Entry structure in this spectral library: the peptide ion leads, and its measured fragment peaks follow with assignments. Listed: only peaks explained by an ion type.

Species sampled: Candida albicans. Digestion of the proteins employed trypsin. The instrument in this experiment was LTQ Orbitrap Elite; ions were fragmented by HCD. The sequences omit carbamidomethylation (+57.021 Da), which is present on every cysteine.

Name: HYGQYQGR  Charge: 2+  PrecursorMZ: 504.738
101.072;16 imm Q
110.072;999 imm H
112.088;25 imm R-17
136.077;80 imm Y
158.093;33 y1-17
175.120;53 y1
186.088;31 internal GQ
232.142;21 y2
273.136;304 a2
292.132;31 internal QY
301.131;188 b2
340.141;25 b3-18
343.175;22 y3-17
349.153;30 internal YGQ
360.204;16 y3
486.213;17 b4
495.732;18 prec-18(2+)
496.232;26 prec-17(2+)
523.270;39 y4
651.320;19 y5
691.315;22 y6-17
708.346;424 y6
854.380;14 y7-17
871.410;364 y7
Confidence: 0.99

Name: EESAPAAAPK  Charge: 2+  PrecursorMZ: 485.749
102.056;534 a1
129.103;770 y1-18
130.087;204 y1-17
147.114;368 y1
226.157;157 y2-18
231.099;537 a2
240.136;523 internal APA
241.083;320 b2-18
244.167;999 y2
259.094;130 b2
277.671;557 y6(2+)
311.174;557 internal APAA
315.204;233 y3
328.117;532 b3-18
386.244;147 y4
457.280;199 y5
476.740;277 prec-18(2+)
625.377;169 y7
712.406;362 y8
Confidence: 0.99

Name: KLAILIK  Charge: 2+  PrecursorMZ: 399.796
101.108;46 a1
129.103;999 y1-18
130.087;295 y1-17
147.114;393 y1
225.161;29 b2-17
260.198;90 y2
296.198;30 b3-17
298.214;191 internal LAI
373.283;50 y3
391.283;40 prec-17(2+)
409.284;44 b4-17
411.299;73 internal LAIL
426.311;43 b4
511.397;30 a5
522.368;30 b5-17
539.394;47 b5
557.405;94 y5
670.489;88 y6
Confidence: 0.99

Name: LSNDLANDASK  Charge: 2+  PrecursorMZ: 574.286
129.103;687 y1-18
130.087;239 y1-17
147.114;423 y1
159.077;149 internal AS
173.129;675 a2
183.114;106 b2-18
184.073;82 internal SN-18
187.073;75 internal DA
201.124;513 b2
202.083;261 internal SN
216.135;116 y2-18
229.119;99 internal DL
230.078;315 internal ND
234.146;403 y2
297.157;55 b3-18
298.140;53 b3-17
300.156;53 internal DLA
301.116;199 internal AND
305.184;310 y3
315.168;77 b3
317.111;396 internal SND
343.163;161 internal NDL
372.153;52 internal ANDA
402.200;86 y4-18
412.184;69 b4-18
413.169;87 b4-17
420.211;237 y4
430.195;210 b4
517.229;90 y5-17
534.255;451 y5
605.293;999 y6
718.377;483 y7
833.404;367 y8
930.420;82 y9-17
947.448;375 y9
1016.468;70 y10-18
1017.456;121 y10-17
1034.480;441 y10
Confidence: 0.99

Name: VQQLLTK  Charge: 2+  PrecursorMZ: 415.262
101.072;273 imm Q
129.103;999 y1-18
130.087;500 y1-17
147.114;798 y1
200.140;108 a2
211.108;230 b2-17
228.136;303 b2
230.151;166 y2-18
248.162;639 y2
355.235;157 internal QLL
356.193;108 b3
356.723;189 y6-18(2+)
361.247;294 y3
370.211;120 internal QQL
474.331;222 y4
584.382;151 y5-18
585.366;280 y5-17
713.425;377 y6-17
730.451;243 y6
Confidence: 0.99